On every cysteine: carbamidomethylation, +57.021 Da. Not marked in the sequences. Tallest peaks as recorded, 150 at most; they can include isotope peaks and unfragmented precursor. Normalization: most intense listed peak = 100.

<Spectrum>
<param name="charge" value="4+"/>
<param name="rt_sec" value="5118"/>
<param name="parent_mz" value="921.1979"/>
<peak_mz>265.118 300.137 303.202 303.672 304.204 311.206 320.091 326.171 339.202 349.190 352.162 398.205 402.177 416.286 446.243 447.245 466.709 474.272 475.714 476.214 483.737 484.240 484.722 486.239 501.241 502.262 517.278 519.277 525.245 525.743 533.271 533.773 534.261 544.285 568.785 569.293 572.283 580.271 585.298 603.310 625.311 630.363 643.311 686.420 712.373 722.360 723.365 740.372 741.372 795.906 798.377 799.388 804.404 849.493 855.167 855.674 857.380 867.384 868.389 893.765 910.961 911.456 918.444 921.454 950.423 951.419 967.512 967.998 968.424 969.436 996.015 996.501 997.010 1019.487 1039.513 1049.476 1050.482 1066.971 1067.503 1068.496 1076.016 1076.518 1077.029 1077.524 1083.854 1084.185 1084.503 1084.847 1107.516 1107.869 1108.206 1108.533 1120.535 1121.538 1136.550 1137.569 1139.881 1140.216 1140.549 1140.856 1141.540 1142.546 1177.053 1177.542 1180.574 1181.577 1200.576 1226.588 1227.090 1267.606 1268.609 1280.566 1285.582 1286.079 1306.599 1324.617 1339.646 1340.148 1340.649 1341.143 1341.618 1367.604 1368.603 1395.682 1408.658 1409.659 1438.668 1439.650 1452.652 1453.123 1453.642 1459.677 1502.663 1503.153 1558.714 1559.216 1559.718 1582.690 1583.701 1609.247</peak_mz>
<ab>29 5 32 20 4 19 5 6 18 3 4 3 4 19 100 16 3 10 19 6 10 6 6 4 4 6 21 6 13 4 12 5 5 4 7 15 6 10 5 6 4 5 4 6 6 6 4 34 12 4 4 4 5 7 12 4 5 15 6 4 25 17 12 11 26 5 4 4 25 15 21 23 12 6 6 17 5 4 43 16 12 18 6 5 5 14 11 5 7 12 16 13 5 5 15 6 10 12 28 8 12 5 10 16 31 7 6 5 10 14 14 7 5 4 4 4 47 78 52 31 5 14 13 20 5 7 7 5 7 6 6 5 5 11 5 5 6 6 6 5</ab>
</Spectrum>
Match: YTPAAVYTHPEVAMCGITEEQARQEYGNVLVGK [strong]
PTMs: only the fixed ones
Mass error: +0.6 ppm
Intensity explained: 38%
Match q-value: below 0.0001
Precursor neutral mass: 3680.762 Da
Residues whose order the peaks leave open: Y1-T2, A5-V6, Y7-H9, P10-E11, A13-M14, T18-E19, E20-E25, G27-V29, V31-K33
Explained peaks:
ion	m/z
b2	265.118
y3	303.202
y3 isotope	304.204
internal-PEV	326.171
internal-PAAV	339.202
internal-YTH	402.177
y4	416.286
b5-H2O	486.239
internal-VYTH	501.241
internal-PAAVY	502.262
b6-H2O	585.298
b6	603.310
y7	686.420
y14²⁺	795.906
y8	849.493
y31⁴⁺	855.167
y16²⁺	910.961
y16²⁺ isotope	911.456
y17²⁺	967.512
y18²⁺	996.015
y19-NH3²⁺	1067.503
y19²⁺	1076.016
y19²⁺ isotope	1076.518
y29³⁺	1083.854
y29³⁺ isotope	1084.185
y30³⁺	1107.516
y31³⁺	1139.881
y31³⁺ isotope	1140.216
y31³⁺ 2nd isotope	1140.549
y21²⁺	1177.053
y22²⁺	1226.588
y22²⁺ isotope	1227.090
y24²⁺	1339.646
y24²⁺ isotope	1340.148
y24²⁺ 2nd isotope	1340.649
y24²⁺ 3rd isotope	1341.143
b25-NH3²⁺	1408.658

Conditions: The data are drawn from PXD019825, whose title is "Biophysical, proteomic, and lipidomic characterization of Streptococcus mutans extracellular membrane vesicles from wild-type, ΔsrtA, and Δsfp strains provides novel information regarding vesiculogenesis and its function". Material from Streptococcus mutans serotype C was analysed. Recorded for this sample: material: cytoplasmic membrane; medium: Terleckyj defined medium; genotype: wild type. The digestion used trypsin. The mass spectrometer was Q Exactive HF.